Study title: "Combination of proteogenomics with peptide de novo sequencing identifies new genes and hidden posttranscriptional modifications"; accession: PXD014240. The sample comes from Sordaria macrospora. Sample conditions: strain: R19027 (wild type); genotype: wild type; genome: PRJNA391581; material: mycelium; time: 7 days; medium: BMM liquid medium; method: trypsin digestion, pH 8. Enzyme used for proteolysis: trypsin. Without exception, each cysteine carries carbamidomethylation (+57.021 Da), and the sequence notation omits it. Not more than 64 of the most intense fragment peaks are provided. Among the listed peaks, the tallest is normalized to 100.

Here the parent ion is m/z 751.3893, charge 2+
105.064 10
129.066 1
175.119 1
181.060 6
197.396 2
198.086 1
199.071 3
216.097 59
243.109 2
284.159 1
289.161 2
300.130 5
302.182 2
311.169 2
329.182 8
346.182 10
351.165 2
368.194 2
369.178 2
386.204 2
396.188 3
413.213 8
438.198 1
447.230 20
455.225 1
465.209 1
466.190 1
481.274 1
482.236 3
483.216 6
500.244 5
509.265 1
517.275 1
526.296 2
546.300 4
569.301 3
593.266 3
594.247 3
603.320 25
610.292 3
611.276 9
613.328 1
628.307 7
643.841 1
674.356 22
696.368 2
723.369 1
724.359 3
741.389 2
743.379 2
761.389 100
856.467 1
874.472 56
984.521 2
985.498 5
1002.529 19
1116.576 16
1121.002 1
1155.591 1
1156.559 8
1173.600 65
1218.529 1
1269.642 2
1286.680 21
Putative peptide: SQIGNQISAGVTGGGR (0.99)
PTMs: none | Calculated mass: 1500.7645 Da | Backbone bonds with an ion: 13 of 15 | Protein's organism: Sordaria macrospora | Observed mass: 1500.764 Da | Order not shown by the fragments: S1-Q2
Fragment assignments: y9 = 761.389, y13 = 1173.600, b2 = 216.097, y10 = 874.472, y7 = 603.320, y8 = 674.356, y14 = 1286.680, y5 = 447.230, y11 = 1002.529, y12 = 1116.576, y4 = 346.182, b6-NH3 = 611.276, internal QIGN = 413.213, b3 = 329.182, y13-NH3 = 1156.559, b6 = 628.307, b5-NH3 = 483.216, internal GNQ = 300.130, b5 = 500.244, y11-NH3 = 985.498, y6 = 546.300, b6-H2O = 610.292, b2-NH3 = 199.071, b7-NH3 = 724.359, b5-H2O = 482.236, b4-NH3 = 369.178, b4-H2O = 368.194, internal NQ = 243.109, y14-NH3 = 1269.642, b3-H2O = 311.169, y11-H2O = 984.521, b7 = 741.389, y3 = 289.161, b4 = 386.204, y9-H2O = 743.379, y13-H2O = 1155.591, y1 = 175.119, b2-H2O = 198.086, b7-H2O = 723.369, y10-H2O = 856.467, y14(2+) = 643.841, internal AG = 129.066